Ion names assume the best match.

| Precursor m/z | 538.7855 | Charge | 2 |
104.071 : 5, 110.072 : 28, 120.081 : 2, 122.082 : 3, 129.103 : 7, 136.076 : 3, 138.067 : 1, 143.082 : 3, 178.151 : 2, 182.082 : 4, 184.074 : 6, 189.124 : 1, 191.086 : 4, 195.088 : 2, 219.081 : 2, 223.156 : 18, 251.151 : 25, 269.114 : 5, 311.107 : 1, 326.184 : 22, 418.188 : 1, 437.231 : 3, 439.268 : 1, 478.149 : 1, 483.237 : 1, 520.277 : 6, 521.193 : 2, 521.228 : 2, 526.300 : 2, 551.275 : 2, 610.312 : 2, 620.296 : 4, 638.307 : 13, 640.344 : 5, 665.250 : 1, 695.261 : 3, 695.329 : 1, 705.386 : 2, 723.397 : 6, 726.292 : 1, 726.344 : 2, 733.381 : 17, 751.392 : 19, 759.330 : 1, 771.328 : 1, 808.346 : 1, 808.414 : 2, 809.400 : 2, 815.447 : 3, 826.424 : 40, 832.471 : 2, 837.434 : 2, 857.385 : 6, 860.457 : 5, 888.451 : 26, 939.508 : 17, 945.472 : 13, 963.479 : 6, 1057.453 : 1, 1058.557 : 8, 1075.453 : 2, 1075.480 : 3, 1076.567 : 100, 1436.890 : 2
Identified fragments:
- y2, 189.124
- y3, 326.184
- y4, 439.268
- y5, 526.300
- y6, 640.344
- y7, 826.424
- y8, 939.508
- b2, 251.151
- b3, 437.231
- b4, 551.275
- b5, 638.307
- b6, 751.392
- b7, 888.451
- b8, 945.472
- y7-H2O, 808.414
- y7-NH3, 809.400
- b5-H2O, 620.296
- b6-H2O, 733.381
- a2, 223.156
- a5, 610.312
- a6, 723.397
- a7, 860.457
- p, 1076.567
- int. HG, 195.088
- H immonium, 110.072
First choice: HLWNSIHGL (99%)
Mods: none
Chemical formula: C50H73N15O12
Calculated monoisotopic mass: 1075.5563 Da
Precursor mass error: +0.1 ppm
Explained intensity: 78%
Cleavages seen: 8 of 8
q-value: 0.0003
Source protein: Next to BRCA1 gene 1 protein (NBR1, Q14596)
Protein positions: 330-338
Species: Homo sapiens
Neutral mass: 1075.556 Da
Order not fixed by the main ion series: none

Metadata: Sample from Homo sapiens. The sample: strain: HCT116; material: colon cancer cells. A protease was not used on the sample before the peptides were measured. The mass spectrometer was Orbitrap Fusion Lumos.